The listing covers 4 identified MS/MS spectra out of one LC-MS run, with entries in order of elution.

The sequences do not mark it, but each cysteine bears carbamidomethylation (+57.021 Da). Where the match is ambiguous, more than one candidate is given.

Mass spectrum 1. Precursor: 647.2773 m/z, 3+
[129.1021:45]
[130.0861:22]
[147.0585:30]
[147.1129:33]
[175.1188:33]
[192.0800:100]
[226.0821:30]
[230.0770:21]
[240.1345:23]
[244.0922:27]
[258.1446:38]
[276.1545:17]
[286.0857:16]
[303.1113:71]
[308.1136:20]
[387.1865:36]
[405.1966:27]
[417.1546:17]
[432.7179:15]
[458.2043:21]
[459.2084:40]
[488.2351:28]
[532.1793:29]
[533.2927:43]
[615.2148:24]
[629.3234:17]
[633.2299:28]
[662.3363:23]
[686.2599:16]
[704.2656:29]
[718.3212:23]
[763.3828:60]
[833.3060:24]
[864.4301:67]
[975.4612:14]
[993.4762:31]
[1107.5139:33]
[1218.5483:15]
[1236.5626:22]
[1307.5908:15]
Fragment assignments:
b2	303.1113
y7	864.4301
y6	763.3828
y1-H2O	129.1021
y4	533.2927
y2-H2O	258.1446
y3-H2O	387.1865
y1	147.1129
y9	1107.5139
y8	993.4762
a1	147.0585
EN-H2O internal	226.0821
b4	532.1793
b6	704.2656
b5	633.2299
y8-H2O^2	488.2351
EN internal	244.0922
y3	405.1966
b5-H2O	615.2148
b7	833.3060
y5	662.3363
y10	1236.5626
y1-NH3	130.0861
ND internal	230.0770
b3	417.1546
y2	276.1545
b6-H2O	686.2599
b2-NH3	286.0857
y11	1307.5908
y7^2	432.7179
y10-H2O	1218.5483
y8-H2O	975.4612
Ranking: {"(+43.01)-MQNDTAENETTEKEEK": "99%"}
Precursor mass error: -0.6 ppm | Taxon: Homo sapiens | Measured neutral mass: 1938.810 Da | Residues whose order the peaks leave open: M1-Q2

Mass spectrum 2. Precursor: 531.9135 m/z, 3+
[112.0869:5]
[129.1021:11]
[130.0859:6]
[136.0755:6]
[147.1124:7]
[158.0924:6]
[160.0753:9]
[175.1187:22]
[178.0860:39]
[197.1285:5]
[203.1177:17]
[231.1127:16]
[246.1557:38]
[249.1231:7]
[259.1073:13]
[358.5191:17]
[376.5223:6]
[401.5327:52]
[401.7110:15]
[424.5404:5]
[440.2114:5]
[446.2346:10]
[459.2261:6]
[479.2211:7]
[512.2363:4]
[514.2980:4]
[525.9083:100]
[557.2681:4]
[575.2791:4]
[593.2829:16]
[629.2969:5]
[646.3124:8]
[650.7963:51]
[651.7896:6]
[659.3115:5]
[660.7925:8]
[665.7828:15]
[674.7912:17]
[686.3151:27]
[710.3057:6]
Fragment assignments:
precursor-H2O^3	525.9083
y10^3	401.5327
y11-NH3^2	650.7963
a1	178.0860
y2	246.1557
y12-NH3^2	686.3151
y1	175.1187
b11^2	674.7912
y10-NH3^2	593.2829
y7^2	401.7110
b11-H2O^2	665.7828
b2-H2O	259.1073
y4	446.2346
y6	646.3124
a2	249.1231
y1-NH3	158.0924
immonium Y	136.0755
b12^2	710.3057
y8^2	459.2261
immonium R-NH3	112.0869
y11^2	659.3115
y5	575.2791
y5-H2O	557.2681
Ranking: {"(+42.01)-YADERDRAEAEAR": "99%"}
Precursor mass error: +0.5 ppm | Taxon: Homo sapiens | Measured neutral mass: 1592.719 Da | Residues whose order the peaks leave open: Y1-A2, E4-R5, A10-E11

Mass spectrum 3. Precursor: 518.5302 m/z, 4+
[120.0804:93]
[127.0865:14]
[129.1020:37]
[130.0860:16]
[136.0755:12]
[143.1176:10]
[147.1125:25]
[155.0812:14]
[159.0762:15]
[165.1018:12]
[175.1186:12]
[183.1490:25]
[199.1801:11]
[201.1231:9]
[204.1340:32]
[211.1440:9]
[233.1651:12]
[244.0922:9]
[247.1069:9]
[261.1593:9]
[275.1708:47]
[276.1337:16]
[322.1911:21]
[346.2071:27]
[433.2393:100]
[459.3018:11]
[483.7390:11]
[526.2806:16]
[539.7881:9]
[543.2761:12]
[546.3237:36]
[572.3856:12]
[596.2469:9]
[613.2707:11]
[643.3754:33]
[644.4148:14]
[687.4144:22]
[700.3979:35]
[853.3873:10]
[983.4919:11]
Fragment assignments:
y5	433.2393
immonium F	120.0804
y3	275.1708
y1-H2O	129.1020
y6	546.3237
y8	700.3979
y7	643.3754
y2	204.1340
y4	346.2071
y1	147.1125
PI-CO internal	183.1490
y7^2	322.1911
b2	276.1337
y1-NH3	130.0860
SA internal	159.0762
GP-CO internal	127.0865
GP internal	155.0812
IF-CO internal	233.1651
b8	983.4919
b5	613.2707
b8-NH3^2	483.7390
b7-NH3	853.3873
PI internal	211.1440
b5-NH3	596.2469
IS internal	201.1231
IF internal	261.1593
b9-H2O^2	539.7881
Ranking: {"QFHAEKEIIFQGPISAAGK": "99%"}
Precursor mass error: +0.9 ppm | Taxon: Homo sapiens | Measured neutral mass: 2070.092 Da | Residues whose order the peaks leave open: Q1-F2, H3-E5, K6-I8, I9-Q11

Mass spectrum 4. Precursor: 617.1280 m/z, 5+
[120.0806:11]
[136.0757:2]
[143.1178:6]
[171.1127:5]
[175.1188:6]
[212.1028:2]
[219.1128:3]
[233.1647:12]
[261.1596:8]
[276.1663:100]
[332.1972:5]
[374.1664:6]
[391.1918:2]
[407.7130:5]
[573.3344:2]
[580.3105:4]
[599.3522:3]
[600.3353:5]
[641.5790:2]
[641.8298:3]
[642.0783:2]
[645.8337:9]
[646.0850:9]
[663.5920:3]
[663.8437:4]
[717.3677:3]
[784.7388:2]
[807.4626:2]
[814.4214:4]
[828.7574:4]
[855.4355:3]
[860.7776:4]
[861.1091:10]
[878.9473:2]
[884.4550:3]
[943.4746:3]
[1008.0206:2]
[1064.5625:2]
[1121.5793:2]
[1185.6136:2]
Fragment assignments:
a2	233.1647
immonium F	120.0806
y22^3 M+1	861.1091
b2	261.1596
y1	175.1188
b3	332.1972
y6^2	407.7130
y22^3	860.7776
y6	814.4214
y4	580.3105
y23^3	884.4550
b6	599.3522
y16^2	943.4746
y5	717.3677
y15^2	878.9473
immonium Y	136.0757
Ranking: {"LFAVAPNQNLKEQ(+0.98)GLRDIASTPHELYR": "85%"}
Precursor mass error: -0.2 ppm | Taxon: Homo sapiens | Measured neutral mass: 3080.604 Da | Residues whose order the peaks leave open: L1-F2, N7-K11, Q13-T21, E24-Y26

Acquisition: Species: Homo sapiens. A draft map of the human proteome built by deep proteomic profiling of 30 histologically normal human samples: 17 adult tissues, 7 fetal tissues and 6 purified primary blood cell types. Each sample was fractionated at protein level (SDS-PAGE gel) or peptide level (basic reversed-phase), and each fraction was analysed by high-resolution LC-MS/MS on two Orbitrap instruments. The sample: clinical group: histologically normal; time: adult; material: urinary bladder; extract: SDS-PAGE gel protein fractionation; method: gel fractionation, LTQ Orbitrap Elite; fraction: 10. Peptides were produced with trypsin as the protease. The fragmentation method was HCD.